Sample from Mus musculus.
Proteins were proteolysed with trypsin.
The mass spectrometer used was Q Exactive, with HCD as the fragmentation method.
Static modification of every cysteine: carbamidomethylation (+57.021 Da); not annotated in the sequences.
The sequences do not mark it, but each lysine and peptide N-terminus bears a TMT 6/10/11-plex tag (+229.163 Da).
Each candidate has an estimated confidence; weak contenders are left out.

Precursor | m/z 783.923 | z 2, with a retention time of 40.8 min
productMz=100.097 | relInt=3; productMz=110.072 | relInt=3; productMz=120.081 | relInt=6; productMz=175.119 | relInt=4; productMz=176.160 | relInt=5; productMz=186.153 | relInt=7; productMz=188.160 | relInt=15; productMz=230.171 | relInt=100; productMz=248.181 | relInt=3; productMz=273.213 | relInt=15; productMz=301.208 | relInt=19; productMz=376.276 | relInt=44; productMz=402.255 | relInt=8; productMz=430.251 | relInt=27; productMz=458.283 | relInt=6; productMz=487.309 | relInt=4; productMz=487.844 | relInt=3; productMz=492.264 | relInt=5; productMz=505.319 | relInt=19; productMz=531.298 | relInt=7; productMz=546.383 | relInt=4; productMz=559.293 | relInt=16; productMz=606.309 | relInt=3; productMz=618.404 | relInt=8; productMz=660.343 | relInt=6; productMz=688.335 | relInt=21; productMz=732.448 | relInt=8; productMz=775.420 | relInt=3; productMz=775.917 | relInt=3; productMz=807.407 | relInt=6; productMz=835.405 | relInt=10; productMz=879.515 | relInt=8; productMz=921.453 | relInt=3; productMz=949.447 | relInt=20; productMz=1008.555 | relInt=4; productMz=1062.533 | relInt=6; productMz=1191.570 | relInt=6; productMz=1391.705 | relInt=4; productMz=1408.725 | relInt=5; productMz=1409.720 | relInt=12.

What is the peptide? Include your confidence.
- AEEEFNIEK (prob. 99%)

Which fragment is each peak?
immonium F 120.081 | whole tag 230.171 | a1 273.213 | b1 301.208 | y1 376.276 | a2 402.255 | b2 430.251 | y2-H2O 487.309 | y2 505.319 | a3 531.298 | b3 559.293 | y3 618.404 | a4 660.343 | b4 688.335 | y4 732.448 | a5 807.407 | b5 835.405 | y5 879.515 | a6 921.453 | b6 949.447 | y6 1008.555 | b7 1062.533 | b8 1191.570

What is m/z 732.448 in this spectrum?
m/z 732.448 is due to y4, that is, the last 4 residues (NIEK), charge 1+.

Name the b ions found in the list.
b1, b2, b3, b4, b5, b6, b7 and b8.

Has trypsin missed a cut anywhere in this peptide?
Missed sites: 0.